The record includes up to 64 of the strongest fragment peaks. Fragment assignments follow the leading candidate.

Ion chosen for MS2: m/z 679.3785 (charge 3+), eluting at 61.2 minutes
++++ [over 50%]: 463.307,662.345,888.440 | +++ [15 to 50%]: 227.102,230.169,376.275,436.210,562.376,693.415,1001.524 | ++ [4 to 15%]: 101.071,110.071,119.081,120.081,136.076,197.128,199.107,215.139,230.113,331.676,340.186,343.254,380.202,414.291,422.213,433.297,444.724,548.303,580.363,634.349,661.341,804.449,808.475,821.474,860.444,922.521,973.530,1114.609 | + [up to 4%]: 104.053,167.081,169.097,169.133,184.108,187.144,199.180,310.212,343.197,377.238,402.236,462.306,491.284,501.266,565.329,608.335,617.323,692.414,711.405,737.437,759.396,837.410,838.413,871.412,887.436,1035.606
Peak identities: 101.071 imm Q, 104.053 imm M, 120.081 imm F, 187.144 int. LT-CO, 197.128 int. LT-H2O, 199.107 int. PE-CO, 215.139 int. LT, 227.102 int. PE, 230.113 int. TQ, 230.169 cleaved tag, 340.186 int. PEL, 343.197 int. LTQ, 376.275 y(1), 377.238 b(1), 402.236 y(5)-H2O^2, 463.307 y(2), 491.284 b(3), 548.303 b(4), 562.376 y(3), 634.349 a(5), 662.345 b(5), 693.415 y(4), 759.396 b(6), 804.449 y(5)-NH3, 821.474 y(5), 860.444 a(7), 871.412 b(7)-NH3, 888.440 b(7), 922.521 y(6), 973.530 a(8), 1001.524 b(8), 1035.606 y(7), 1114.609 b(9)
Potential peptides: {"[TMT6plex]-FGGGNPELLTQMVSK[TMT6plex]": "confident"}
Formula: C85[13C]8H152N20[15N]2O26S
Calculated mass: 2035.1178 Da
Explained intensity: 78%
Cleavages seen: 13 of 14
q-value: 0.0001
Protein match: Trifunctional enzyme subunit alpha, mitochondrial (HADHA, P40939)
Protein positions: 611-625
Taxon: Homo sapiens
Neutral mass: 2035.114 Da

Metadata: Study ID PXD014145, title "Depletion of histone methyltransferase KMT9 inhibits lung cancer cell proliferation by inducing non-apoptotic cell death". Species: Homo sapiens. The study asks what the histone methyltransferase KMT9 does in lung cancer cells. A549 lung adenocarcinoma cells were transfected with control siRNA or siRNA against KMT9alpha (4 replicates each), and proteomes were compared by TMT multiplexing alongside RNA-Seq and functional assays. Sample details: strain: A549; material: cells; time: 3 days after transfection; medium: DMEM with 10% fetal calf serum; mixed conditions: siControl and siKMT9alpha knock-down, 4 replicates each. The digest was prepared with trypsin. Mass spectrometer Q Exactive, fragmentation HCD.